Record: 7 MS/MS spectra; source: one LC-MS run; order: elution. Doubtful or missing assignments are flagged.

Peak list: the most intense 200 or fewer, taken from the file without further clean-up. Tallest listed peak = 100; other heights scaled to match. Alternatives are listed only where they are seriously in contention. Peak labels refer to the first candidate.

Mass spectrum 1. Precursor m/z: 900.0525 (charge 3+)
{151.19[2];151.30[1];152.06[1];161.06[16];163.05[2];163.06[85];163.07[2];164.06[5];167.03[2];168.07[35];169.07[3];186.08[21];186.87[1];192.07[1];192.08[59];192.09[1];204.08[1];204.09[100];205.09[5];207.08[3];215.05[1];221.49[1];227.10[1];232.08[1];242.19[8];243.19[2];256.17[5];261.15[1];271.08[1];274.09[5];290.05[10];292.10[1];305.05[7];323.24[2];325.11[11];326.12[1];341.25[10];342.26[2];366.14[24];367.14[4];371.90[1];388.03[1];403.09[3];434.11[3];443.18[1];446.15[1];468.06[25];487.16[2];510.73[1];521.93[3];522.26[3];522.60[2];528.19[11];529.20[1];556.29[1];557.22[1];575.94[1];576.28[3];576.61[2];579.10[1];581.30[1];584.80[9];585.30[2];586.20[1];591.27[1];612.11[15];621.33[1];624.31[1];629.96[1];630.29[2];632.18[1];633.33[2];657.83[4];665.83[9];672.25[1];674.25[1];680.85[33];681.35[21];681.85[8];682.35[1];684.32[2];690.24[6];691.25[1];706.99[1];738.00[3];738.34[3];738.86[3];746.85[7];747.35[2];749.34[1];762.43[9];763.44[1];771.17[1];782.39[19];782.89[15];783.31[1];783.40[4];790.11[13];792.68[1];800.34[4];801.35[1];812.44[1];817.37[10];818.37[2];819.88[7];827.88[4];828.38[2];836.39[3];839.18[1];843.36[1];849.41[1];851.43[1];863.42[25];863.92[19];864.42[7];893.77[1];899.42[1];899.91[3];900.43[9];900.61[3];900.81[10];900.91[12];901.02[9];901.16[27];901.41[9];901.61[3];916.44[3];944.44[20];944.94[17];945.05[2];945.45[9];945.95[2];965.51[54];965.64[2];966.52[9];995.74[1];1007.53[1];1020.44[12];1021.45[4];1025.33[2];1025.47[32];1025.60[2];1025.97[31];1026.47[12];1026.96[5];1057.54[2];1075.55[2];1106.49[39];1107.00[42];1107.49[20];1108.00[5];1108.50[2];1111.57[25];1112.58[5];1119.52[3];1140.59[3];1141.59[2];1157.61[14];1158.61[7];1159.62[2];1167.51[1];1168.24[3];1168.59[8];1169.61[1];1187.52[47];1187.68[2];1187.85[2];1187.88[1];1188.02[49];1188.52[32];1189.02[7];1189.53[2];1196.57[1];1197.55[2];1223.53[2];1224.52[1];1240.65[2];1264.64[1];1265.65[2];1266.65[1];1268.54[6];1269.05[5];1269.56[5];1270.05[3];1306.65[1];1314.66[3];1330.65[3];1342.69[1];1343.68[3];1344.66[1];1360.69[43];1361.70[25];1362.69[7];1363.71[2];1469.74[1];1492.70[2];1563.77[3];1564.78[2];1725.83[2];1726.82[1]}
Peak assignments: 204.09 = ox HexNAc, 1360.69 = Y1, 168.07 = ox HexNAc-2H2O, 680.85 = Y1^2, 1025.47 = Y5^2, 1025.97 = Y5^2 M+1, 1361.70 = Y1 M+1, 863.42 = Y3^2, 366.14 = ox HexHexNAc, 681.35 = Y1^2 M+1, 186.08 = ox HexNAc-H2O, 944.44 = Y4^2, 863.92 = Y3^2 M+1, 782.39 = Y2^2, 944.94 = Y4^2 M+1, 782.89 = Y2^2 M+1, 1157.61 = Y0, 1026.47 = Y5^2 M+2, 528.19 = ox Hex2HexNAc, 341.25 = b3, 817.37 = y7, 945.45 = Y4^2 M+2, 242.19 = b2, 681.85 = Y1^2 M+2, 864.42 = Y3^2 M+2, 1158.61 = Y0 M+1, 1362.69 = Y1 M+2, 205.09 = ox HexNAc M+1, 1026.96 = Y5^2 M+3, 800.34 = y7-NH3, 367.14 = ox HexHexNAc M+1, 783.40 = Y2^2 M+2, 521.93 = Y2^3, 522.26 = Y2^3 M+1, 1563.77 = Y2, 169.07 = ox HexNAc-2H2O M+1, 916.44 = y8, 1564.78 = Y2 M+1, 945.95 = Y4^2 M+3, 818.37 = y7 M+1, 522.60 = Y2^3 M+2, 323.24 = b3-H2O, 342.26 = b3 M+1, 243.19 = b2 M+1, 1725.83 = Y3, 1159.62 = Y0 M+2, 801.35 = y7-NH3 M+1, 529.20 = ox Hex2HexNAc M+1, 227.10 = internal-PE, 575.94 = Y3^3, 682.35 = Y1^2 M+3, 443.18 = internal-PESE
Call: LKVPESENNK carrying about 1541 Da of N-glycan of unsettled composition
Posterior probability: 0.90
Precursor neutral mass: 2697.136 Da

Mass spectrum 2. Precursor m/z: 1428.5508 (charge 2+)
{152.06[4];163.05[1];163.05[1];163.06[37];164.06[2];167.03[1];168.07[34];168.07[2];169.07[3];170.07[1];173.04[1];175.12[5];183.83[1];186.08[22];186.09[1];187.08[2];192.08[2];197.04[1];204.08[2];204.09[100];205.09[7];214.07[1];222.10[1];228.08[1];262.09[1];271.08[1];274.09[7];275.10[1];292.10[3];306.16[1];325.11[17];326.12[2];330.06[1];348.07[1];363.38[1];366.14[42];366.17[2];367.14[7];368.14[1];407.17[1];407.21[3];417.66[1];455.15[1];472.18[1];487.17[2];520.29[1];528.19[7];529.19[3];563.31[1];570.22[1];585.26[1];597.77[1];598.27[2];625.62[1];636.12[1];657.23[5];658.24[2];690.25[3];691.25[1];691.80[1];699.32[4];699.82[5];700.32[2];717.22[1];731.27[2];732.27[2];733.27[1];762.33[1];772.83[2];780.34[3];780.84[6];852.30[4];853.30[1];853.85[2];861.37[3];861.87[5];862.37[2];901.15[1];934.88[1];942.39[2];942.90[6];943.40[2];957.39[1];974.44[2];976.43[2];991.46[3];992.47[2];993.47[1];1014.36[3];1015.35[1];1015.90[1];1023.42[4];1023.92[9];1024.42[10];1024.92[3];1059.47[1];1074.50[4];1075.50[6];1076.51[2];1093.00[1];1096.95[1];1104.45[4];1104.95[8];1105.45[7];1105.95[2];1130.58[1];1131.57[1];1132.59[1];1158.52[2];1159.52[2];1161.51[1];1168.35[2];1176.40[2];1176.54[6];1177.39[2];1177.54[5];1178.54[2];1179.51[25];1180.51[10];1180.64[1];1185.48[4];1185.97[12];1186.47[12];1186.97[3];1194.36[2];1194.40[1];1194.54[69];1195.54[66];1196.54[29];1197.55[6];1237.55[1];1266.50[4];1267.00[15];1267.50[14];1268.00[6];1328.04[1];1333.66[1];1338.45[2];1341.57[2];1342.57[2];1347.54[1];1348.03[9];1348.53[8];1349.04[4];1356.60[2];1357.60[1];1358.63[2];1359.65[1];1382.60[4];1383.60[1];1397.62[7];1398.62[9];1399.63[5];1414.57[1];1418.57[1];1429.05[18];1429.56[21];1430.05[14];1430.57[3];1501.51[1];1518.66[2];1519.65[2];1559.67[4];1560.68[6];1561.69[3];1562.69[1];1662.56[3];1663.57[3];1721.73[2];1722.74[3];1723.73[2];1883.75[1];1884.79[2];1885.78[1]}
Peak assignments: 204.09 = ox HexNAc, 1194.54 = Y1, 1195.54 = Y1 M+1, 366.14 = ox HexHexNAc, 168.07 = ox HexNAc-2H2O, 1196.54 = Y1 M+2, 186.08 = ox HexNAc-H2O, 1398.62 = Y2 M+1, 367.14 = ox HexHexNAc M+1, 528.19 = ox Hex2HexNAc, 205.09 = ox HexNAc M+1, 1397.62 = Y2, 1197.55 = Y1 M+3, 1560.68 = Y3 M+1, 1399.63 = Y2 M+2, 175.12 = y1, 699.82 = Y2^2 M+1, 861.87 = Y4^2 M+1, 1559.67 = Y3, 699.32 = Y2^2, 169.07 = ox HexNAc-2H2O M+1, 991.46 = Y0, 407.21 = y3, 529.19 = ox Hex2HexNAc M+1, 861.37 = Y4^2, 780.34 = Y3^2, 1561.69 = Y3 M+2, 1722.74 = Y4 M+1, 992.47 = Y0 M+1, 862.37 = Y4^2 M+2, 187.08 = ox HexNAc-H2O M+1, 942.39 = Y5^2, 1723.73 = Y4 M+2, 598.27 = Y1^2 M+1, 1721.73 = Y4, 700.32 = Y2^2 M+2, 597.77 = Y1^2, 368.14 = ox HexHexNAc M+2, 993.47 = Y0 M+2, 1883.75 = Y5, 585.26 = b5, 472.18 = b4, 1562.69 = Y3 M+3
Call: ENNNITMR with an N-glycan of about 1865 Da, composition not settled
Posterior probability: 0.90
Precursor neutral mass: 2855.087 Da

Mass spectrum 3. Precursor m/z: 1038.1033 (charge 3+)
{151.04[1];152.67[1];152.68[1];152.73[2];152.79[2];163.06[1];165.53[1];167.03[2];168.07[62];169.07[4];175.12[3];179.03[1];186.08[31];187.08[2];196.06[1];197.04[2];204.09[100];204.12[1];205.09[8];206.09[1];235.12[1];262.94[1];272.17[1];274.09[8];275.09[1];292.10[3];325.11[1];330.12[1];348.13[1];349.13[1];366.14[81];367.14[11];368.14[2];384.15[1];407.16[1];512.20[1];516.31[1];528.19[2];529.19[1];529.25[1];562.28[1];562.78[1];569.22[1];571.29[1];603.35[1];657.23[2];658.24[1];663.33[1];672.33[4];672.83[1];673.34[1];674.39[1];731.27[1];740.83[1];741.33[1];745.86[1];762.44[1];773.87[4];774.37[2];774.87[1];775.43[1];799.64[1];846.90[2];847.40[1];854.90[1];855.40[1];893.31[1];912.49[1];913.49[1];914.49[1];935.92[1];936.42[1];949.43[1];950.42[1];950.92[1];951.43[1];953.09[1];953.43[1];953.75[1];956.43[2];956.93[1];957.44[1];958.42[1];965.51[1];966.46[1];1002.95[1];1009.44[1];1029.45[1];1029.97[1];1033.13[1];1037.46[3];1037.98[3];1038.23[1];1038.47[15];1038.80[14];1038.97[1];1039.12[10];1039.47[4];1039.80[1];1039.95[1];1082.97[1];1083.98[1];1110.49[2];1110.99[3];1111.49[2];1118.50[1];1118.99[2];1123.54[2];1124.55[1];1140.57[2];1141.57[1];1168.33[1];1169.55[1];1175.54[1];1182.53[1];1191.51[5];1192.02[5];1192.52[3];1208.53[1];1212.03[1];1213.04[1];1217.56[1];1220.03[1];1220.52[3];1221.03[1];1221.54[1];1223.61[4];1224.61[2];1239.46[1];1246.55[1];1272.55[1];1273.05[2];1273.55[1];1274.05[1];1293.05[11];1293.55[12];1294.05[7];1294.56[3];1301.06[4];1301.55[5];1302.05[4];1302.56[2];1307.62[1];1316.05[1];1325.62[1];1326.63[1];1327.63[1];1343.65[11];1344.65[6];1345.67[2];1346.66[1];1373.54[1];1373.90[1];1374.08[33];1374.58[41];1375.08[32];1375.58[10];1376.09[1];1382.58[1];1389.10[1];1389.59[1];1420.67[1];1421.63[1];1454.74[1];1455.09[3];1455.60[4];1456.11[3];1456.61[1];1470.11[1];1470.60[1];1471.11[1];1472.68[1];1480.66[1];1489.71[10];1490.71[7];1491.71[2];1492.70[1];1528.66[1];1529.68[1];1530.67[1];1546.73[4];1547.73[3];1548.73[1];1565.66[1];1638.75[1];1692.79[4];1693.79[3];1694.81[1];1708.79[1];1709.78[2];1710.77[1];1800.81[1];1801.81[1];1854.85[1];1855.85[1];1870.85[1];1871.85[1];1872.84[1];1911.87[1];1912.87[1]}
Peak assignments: none
Call: no confident match
Precursor neutral mass: 3111.288 Da

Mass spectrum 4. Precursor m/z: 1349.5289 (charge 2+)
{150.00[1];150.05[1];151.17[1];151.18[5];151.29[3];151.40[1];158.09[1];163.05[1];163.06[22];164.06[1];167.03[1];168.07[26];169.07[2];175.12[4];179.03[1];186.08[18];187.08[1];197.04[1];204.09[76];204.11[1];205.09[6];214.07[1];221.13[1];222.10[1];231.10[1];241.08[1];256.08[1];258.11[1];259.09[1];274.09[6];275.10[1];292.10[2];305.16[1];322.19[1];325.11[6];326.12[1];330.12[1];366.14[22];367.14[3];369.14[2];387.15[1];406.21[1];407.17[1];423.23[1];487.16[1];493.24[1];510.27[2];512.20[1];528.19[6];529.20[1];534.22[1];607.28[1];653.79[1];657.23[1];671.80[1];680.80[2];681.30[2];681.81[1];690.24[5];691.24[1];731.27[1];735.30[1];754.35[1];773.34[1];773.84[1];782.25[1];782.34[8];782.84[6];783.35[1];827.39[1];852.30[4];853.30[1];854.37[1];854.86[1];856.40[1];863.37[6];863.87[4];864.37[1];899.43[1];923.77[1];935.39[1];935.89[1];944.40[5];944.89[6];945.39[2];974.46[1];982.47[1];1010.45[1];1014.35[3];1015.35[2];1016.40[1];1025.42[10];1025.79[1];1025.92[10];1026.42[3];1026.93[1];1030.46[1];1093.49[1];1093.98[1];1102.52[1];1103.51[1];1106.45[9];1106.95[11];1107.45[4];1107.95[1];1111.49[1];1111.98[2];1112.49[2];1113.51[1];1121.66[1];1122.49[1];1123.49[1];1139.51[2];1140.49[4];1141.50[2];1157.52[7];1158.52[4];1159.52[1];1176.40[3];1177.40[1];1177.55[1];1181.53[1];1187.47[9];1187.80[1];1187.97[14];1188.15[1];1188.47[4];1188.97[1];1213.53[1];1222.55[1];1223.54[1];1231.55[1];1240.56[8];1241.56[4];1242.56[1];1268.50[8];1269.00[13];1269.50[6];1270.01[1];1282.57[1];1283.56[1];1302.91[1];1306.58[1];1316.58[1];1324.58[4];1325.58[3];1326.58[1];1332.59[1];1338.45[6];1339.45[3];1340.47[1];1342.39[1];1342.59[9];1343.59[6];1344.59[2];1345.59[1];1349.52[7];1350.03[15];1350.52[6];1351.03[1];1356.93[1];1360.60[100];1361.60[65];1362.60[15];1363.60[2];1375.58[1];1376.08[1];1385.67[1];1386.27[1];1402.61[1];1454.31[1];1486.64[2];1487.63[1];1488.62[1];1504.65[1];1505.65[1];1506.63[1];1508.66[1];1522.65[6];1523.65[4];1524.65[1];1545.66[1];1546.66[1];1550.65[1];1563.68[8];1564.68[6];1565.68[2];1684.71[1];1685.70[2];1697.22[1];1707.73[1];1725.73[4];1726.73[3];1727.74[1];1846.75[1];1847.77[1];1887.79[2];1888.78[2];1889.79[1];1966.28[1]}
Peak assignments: 1360.60 = Y1, 204.09 = ox HexNAc, 1361.60 = Y1 M+1, 168.07 = ox HexNAc-2H2O, 366.14 = ox HexHexNAc, 186.08 = ox HexNAc-H2O, 1350.03 = parent^2 M+1, 1362.60 = Y1 M+2, 1025.42 = Y5^2, 1025.92 = Y5^2 M+1, 1563.68 = Y2, 782.34 = Y2^2, 1157.52 = Y0, 1349.52 = parent^2, 944.89 = Y4^2 M+1, 1350.52 = parent^2 M+2, 863.37 = Y3^2, 782.84 = Y2^2 M+1, 1564.68 = Y2 M+1, 205.09 = ox HexNAc M+1, 528.19 = ox Hex2HexNAc, 944.40 = Y4^2, 1725.73 = Y3, 1158.52 = Y0 M+1, 863.87 = Y3^2 M+1, 175.12 = y1, 1726.73 = Y3 M+1, 367.14 = ox HexHexNAc M+1, 1026.42 = Y5^2 M+2, 680.80 = Y1^2, 369.14 = b3-H2O, 1887.79 = Y4, 1363.60 = Y1 M+3, 169.07 = ox HexNAc-2H2O M+1, 510.27 = y4, 1565.68 = Y2 M+2, 945.39 = Y4^2 M+2, 681.30 = Y1^2 M+1, 529.20 = ox Hex2HexNAc M+1, 783.35 = Y2^2 M+2, 187.08 = ox HexNAc-H2O M+1, 423.23 = y3, 1727.74 = Y3 M+2, 864.37 = Y3^2 M+2, 241.08 = b2-H2O, 322.19 = y2, 1351.03 = parent^2 M+3, 387.15 = b3, 1026.93 = Y5^2 M+3, 258.11 = internal-EQ, 1159.52 = Y0 M+2, 681.81 = Y1^2 M+2
Call: EEQFNSTFR plus an N-glycan near 1541 Da; its composition is open
Posterior probability: 0.90
Precursor neutral mass: 2697.043 Da

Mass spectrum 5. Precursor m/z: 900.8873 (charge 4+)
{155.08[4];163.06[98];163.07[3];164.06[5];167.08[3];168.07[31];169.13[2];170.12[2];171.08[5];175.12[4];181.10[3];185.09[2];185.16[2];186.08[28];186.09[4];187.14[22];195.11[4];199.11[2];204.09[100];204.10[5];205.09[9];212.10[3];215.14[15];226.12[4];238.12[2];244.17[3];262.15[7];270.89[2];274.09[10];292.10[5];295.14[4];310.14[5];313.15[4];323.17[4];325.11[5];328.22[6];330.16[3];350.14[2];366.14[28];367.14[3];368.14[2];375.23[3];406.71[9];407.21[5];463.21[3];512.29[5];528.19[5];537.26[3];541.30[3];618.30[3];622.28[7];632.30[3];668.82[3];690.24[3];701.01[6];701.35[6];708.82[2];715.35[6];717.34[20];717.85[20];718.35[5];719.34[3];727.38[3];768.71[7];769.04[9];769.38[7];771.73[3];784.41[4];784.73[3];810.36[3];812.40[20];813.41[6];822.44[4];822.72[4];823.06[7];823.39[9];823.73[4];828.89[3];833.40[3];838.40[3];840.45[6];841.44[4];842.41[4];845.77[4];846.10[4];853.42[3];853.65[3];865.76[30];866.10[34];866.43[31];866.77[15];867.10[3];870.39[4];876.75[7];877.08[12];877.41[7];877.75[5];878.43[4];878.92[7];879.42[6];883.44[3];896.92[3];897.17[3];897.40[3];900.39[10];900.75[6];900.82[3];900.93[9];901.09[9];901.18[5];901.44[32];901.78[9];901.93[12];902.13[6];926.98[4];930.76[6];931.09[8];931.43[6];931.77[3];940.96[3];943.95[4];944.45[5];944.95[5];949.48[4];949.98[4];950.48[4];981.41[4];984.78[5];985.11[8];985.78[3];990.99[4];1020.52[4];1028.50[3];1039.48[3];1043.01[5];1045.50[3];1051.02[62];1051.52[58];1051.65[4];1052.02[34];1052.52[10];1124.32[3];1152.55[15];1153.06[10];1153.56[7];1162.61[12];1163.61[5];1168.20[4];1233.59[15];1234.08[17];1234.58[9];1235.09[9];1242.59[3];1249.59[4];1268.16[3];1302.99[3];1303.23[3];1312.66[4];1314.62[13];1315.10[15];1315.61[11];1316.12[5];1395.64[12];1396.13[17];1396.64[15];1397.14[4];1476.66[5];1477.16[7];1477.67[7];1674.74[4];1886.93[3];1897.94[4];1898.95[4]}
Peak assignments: 204.09 = ox HexNAc, 1051.02 = Y1^2, 1051.52 = Y1^2 M+1, 1052.02 = Y1^2 M+2, 168.07 = ox HexNAc-2H2O, 186.08 = ox HexNAc-H2O, 366.14 = ox HexHexNAc, 187.14 = a2, 1234.08 = Y3^2 M+1, 1396.13 = Y5^2 M+1, 1233.59 = Y3^2, 1396.64 = Y5^2 M+2, 215.14 = b2, 1152.55 = Y2^2, 1314.62 = Y4^2, 877.08 = Y4^3 M+1, 1395.64 = Y5^2, 1153.06 = Y2^2 M+1, 1052.52 = Y1^2 M+3, 823.39 = Y3^3 M+2, 1234.58 = Y3^2 M+2, 769.04 = Y2^3 M+1, 1235.09 = Y3^2 M+3, 205.09 = ox HexNAc M+1, 931.09 = Y5^3 M+1, 823.06 = Y3^3 M+1, 876.75 = Y4^3, 262.15 = y2, 1153.56 = Y2^2 M+2, 768.71 = Y2^3, 877.41 = Y4^3 M+2, 701.01 = Y1^3, 701.35 = Y1^3 M+1, 930.76 = Y5^3, 328.22 = b3, 931.43 = Y5^3 M+2, 877.75 = Y4^3 M+3, 512.29 = y4, 528.19 = ox Hex2HexNAc, 1897.94 = Y0, 842.41 = y14^2, 823.73 = Y3^3 M+3, 1397.14 = Y5^2 M+3, 822.72 = Y3^3, 950.48 = Y0^2 M+2, 1898.95 = Y0 M+1, 949.98 = Y0^2 M+1, 949.48 = Y0^2, 175.12 = y1, 367.14 = ox HexHexNAc M+1, 931.77 = Y5^3 M+3, 1242.59 = y10, 853.42 = b15-H2O^2, 727.38 = y6
Call: TILVDNNTWNNTHISR plus an N-glycan near 1703 Da; its composition is open
Posterior probability: 0.90
Precursor neutral mass: 3599.520 Da

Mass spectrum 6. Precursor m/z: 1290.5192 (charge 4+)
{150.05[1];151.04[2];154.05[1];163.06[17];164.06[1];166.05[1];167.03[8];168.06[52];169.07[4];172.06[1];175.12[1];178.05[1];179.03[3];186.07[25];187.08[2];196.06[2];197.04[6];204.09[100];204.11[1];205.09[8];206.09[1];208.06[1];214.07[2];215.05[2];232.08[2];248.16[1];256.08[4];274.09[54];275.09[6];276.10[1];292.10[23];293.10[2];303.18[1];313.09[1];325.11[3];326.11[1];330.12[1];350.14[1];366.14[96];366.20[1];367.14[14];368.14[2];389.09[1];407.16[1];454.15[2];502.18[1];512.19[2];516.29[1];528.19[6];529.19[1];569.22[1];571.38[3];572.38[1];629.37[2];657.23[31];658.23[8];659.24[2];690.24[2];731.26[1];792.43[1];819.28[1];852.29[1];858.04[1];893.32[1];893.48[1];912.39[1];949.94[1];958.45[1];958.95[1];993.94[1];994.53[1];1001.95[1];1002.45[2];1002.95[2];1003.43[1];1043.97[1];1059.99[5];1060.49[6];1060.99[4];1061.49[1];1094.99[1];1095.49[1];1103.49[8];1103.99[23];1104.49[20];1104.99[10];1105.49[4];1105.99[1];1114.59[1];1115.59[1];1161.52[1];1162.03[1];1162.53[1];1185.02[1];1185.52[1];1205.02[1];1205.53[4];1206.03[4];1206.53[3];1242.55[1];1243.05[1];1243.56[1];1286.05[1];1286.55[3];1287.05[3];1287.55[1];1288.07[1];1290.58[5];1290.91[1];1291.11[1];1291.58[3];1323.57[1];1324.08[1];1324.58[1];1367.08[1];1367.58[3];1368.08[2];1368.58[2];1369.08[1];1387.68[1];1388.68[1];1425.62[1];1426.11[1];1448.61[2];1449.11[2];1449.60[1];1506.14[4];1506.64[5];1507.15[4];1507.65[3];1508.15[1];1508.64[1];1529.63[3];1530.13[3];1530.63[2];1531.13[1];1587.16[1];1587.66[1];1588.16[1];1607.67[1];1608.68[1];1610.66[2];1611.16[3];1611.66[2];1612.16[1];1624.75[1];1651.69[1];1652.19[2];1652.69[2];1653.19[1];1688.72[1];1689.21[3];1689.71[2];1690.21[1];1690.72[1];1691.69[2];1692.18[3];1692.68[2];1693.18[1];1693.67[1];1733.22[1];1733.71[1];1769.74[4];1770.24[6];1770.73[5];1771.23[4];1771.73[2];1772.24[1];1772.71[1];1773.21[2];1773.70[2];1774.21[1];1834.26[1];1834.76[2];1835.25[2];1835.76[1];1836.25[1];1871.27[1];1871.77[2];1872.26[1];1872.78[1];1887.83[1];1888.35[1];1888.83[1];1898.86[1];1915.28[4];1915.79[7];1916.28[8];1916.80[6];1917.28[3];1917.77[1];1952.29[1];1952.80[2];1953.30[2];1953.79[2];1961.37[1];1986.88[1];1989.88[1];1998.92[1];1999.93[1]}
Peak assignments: 204.09 = ox HexNAc, 366.14 = ox HexHexNAc, 274.09 = ox NeuAc-H2O, 168.06 = ox HexNAc-2H2O, 657.23 = ox HexHexNAcNeuAc, 186.07 = ox HexNAc-H2O, 292.10 = ox NeuAc, 367.14 = ox HexHexNAc M+1, 658.23 = ox HexHexNAcNeuAc M+1, 205.09 = ox HexNAc M+1, 1060.49 = Y1^2 M+1, 528.19 = ox Hex2HexNAc, 275.09 = ox NeuAc-H2O M+1, 1059.99 = Y1^2, 169.07 = ox HexNAc-2H2O M+1, 1060.99 = Y1^2 M+2, 368.14 = ox HexHexNAc M+2, 187.08 = ox HexNAc-H2O M+1, 293.10 = ox NeuAc M+1, 512.19 = ox HexHexNAcFuc, 659.24 = ox HexHexNAcNeuAc M+2, 629.37 = y5, 529.19 = ox Hex2HexNAc M+1, 1061.49 = Y1^2 M+3, 516.29 = y4, 1323.57 = Y4^2, 175.12 = y1, 1324.08 = Y4^2 M+1, 1324.58 = Y4^2 M+2, 958.45 = Y0^2, 206.09 = ox HexNAc M+2, 276.10 = ox NeuAc-H2O M+2, 958.95 = Y0^2 M+1
Call: QDQC[Carbamidomethyl]IYN[Glycan:HexNAc6Hex8Fuc1NeuAc2]TTYLNVQR
Posterior probability: 0.90
Error: +2.1 ppm | Precursor neutral mass: 5158.048 Da | Residues the ladder does not order: Q1-Y10, N12-Q14

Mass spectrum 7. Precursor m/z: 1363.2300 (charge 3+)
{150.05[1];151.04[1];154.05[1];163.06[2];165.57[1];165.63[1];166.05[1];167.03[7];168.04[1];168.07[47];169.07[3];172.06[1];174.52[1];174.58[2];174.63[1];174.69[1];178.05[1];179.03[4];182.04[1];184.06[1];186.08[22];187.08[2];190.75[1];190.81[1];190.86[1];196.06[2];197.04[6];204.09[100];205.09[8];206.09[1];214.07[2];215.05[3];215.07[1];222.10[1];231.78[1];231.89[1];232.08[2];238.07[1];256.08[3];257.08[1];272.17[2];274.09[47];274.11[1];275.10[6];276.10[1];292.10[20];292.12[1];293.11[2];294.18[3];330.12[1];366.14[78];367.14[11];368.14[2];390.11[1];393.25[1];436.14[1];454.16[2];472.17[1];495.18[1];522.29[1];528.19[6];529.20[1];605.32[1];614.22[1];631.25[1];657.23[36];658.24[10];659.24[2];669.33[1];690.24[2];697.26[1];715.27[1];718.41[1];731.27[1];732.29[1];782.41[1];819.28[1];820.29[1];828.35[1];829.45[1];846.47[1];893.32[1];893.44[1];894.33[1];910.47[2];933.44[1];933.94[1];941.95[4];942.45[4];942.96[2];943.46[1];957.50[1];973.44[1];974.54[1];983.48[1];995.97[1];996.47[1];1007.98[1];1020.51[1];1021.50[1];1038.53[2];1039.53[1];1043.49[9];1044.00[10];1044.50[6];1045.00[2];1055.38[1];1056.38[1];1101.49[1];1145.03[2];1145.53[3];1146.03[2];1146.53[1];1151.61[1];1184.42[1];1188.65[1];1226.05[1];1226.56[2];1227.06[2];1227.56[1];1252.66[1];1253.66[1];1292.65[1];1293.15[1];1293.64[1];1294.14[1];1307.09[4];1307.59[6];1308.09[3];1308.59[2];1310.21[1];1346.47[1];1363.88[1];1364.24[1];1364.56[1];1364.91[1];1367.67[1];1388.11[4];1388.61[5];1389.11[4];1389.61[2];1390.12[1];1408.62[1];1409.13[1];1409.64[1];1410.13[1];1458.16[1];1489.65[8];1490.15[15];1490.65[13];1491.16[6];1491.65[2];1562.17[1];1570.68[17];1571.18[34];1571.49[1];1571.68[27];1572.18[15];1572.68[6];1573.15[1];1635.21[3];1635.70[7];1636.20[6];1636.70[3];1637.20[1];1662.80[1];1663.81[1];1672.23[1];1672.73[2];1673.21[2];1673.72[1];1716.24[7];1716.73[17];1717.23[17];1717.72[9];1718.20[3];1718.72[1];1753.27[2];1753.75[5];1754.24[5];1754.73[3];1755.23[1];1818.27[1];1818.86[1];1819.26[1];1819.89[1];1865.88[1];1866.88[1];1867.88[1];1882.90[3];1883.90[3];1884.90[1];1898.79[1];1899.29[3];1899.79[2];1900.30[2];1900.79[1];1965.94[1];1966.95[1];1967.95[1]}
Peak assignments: 204.09 = ox HexNAc, 366.14 = ox HexHexNAc, 274.09 = ox NeuAc-H2O, 168.07 = ox HexNAc-2H2O, 657.23 = ox HexHexNAcNeuAc, 186.08 = ox HexNAc-H2O, 292.10 = ox NeuAc, 367.14 = ox HexHexNAc M+1, 1044.00 = Y1^2 M+1, 658.24 = ox HexHexNAcNeuAc M+1, 1043.49 = Y1^2, 205.09 = ox HexNAc M+1, 1044.50 = Y1^2 M+2, 1307.59 = Y4^2 M+1, 528.19 = ox Hex2HexNAc, 275.10 = ox NeuAc-H2O M+1, 1388.61 = Y5^2 M+1, 1389.11 = Y5^2 M+2, 1307.09 = Y4^2, 942.45 = Y0^2 M+1, 1388.11 = Y5^2, 941.95 = Y0^2, 1308.09 = Y4^2 M+2, 1883.90 = Y0 M+1, 169.07 = ox HexNAc-2H2O M+1, 1882.90 = Y0, 294.18 = y2, 1145.53 = Y2^2 M+1, 1226.56 = Y3^2 M+1, 1045.00 = Y1^2 M+3, 1389.61 = Y5^2 M+3, 293.11 = ox NeuAc M+1, 187.08 = ox HexNAc-H2O M+1, 659.24 = ox HexHexNAcNeuAc M+2, 1146.03 = Y2^2 M+2, 1038.53 = y8, 1308.59 = Y4^2 M+3, 942.96 = Y0^2 M+2, 1227.06 = Y3^2 M+2, 1145.03 = Y2^2, 910.47 = y7, 368.14 = ox HexHexNAc M+2, 1226.05 = Y3^2, 1884.90 = Y0 M+2, 669.33 = y5, 529.20 = ox Hex2HexNAc M+1, 1151.61 = y9, 782.41 = y6, 1252.66 = y10, 276.10 = ox NeuAc-H2O M+2, 943.46 = Y0^2 M+3, 1227.56 = Y3^2 M+3, 1039.53 = y8 M+1, 1253.66 = y10 M+1, 206.09 = ox HexNAc M+2, 718.41 = y6-CH4SO, 605.32 = y5-CH4SO, 1188.65 = y10-CH4SO, 846.47 = y7-CH4SO, 1146.53 = Y2^2 M+3, 390.11 = internal-C[Carbamidomethyl]ND
Call: LGAC[Carbamidomethyl]N[Glycan:HexNAc4Hex5NeuAc2]DTLQQLM[Oxidation]EVFK
Posterior probability: 0.90
Error: -0.2 ppm | Precursor neutral mass: 4086.668 Da | Residues the ladder does not order: L1-D6, M12-V14, F15-K16

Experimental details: Tissue samples come in paired C and N pieces from nine donors (G2–G10), possibly cancer and adjacent normal tissue. Plasma and RB samples were processed in triplicate with additional pretreatment variants (SMSC, RPR). The digesting enzyme was trypsin. Fragmentation: HCD.